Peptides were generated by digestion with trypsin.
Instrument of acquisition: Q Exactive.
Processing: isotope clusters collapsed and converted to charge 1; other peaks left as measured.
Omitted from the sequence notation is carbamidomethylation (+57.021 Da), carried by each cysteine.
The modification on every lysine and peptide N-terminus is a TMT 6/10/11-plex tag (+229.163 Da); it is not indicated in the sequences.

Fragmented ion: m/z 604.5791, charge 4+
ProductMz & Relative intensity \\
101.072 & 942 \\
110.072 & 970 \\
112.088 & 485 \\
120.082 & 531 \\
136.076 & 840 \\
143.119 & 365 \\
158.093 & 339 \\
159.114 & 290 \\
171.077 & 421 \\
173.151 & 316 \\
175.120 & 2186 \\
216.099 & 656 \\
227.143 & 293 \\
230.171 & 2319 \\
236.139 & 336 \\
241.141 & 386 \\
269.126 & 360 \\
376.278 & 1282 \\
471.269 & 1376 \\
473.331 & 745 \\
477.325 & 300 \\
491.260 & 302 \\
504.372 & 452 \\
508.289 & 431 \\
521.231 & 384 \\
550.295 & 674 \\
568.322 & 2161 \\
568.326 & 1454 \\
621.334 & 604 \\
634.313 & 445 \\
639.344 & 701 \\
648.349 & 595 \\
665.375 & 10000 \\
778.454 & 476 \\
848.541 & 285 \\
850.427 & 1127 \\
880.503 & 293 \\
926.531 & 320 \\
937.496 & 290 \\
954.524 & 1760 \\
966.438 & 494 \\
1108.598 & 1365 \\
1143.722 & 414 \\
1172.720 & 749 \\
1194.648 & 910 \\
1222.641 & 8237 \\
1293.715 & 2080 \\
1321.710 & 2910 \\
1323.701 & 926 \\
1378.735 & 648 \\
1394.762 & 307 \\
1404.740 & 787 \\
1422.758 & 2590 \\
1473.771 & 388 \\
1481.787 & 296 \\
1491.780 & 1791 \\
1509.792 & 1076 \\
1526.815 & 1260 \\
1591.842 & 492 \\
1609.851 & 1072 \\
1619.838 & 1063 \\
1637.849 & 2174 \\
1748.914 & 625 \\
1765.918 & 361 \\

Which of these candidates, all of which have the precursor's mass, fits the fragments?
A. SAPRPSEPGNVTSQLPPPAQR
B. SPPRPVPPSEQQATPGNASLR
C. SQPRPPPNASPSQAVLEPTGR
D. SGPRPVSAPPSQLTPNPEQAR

A, i.e. SAPRPSEPGNVTSQLPPPAQR. Matched ions (b and y): 13 for A, 2 for B, 3 for C and 2 for D.

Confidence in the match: very strong
What each peak is:
175.120 → y1
471.269 → y4
236.139 → y4++
568.322 → y5
665.375 → y6
778.454 → y7
954.524 → b7
1108.598 → b9
1222.641 → b10
1321.710 → b11
1422.758 → b12
1509.792 → b13
1637.849 → b14
158.093 → y1-NH3
648.349 → y6-NH3
937.496 → b7-NH3
1404.740 → b12-H2O
1491.780 → b13-H2O
1619.838 → b14-H2O
926.531 → a7
1194.648 → a10
1293.715 → a11
1394.762 → a12
1481.787 → a13
1609.851 → a14
216.099 → internal SQ
269.126 → internal PGN
491.260 → internal PPPAQ
101.072 → immonium Q
112.088 → immonium R-NH3
230.171 → tag ion